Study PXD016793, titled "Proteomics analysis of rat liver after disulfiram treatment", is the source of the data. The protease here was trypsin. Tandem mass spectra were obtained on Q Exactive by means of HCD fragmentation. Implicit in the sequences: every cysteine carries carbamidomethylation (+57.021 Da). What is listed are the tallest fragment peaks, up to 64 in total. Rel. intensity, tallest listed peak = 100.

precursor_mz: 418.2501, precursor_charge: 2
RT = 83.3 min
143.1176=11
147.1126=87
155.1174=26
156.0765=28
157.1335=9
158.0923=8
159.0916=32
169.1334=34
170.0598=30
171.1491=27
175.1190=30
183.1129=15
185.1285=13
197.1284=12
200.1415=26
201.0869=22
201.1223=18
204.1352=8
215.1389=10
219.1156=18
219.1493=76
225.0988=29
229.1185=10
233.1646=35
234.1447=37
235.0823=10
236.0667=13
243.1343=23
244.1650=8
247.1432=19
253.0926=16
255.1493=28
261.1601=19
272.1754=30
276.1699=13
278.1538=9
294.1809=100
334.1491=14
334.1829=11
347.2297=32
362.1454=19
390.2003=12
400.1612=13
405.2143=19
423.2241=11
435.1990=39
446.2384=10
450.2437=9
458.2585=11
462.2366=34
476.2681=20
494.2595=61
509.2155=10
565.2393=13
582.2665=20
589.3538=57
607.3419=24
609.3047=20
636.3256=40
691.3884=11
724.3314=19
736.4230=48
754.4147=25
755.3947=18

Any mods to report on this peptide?
No modification to report.

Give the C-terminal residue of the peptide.
K = lysine.

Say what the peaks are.
- y1 +K, 147.1126
- y2 +S, 234.1447
- y3 +L, 347.2297
- y4 +E, 476.2681
- y5 +L, 589.3538
- y6 +F, 736.4230
- b2 +VF, 247.1432
- y4-H2O, 458.2585
- a2, 219.1493
- internal FLE, 390.2003

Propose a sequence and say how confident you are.
VFLELSK (0.99)

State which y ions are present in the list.
y1, y2, y3, y4, y5 and y6.

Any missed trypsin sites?
Missed sites: 0.

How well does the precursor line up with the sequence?
m/z (calc) = 418.2498; error = +0.6 ppm.

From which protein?
ATP binding cassette subfamily A member 13 (Abca13, A0A8I6ALI8), residues 1290 to 1296 (other genes whose proteins hold it: 6).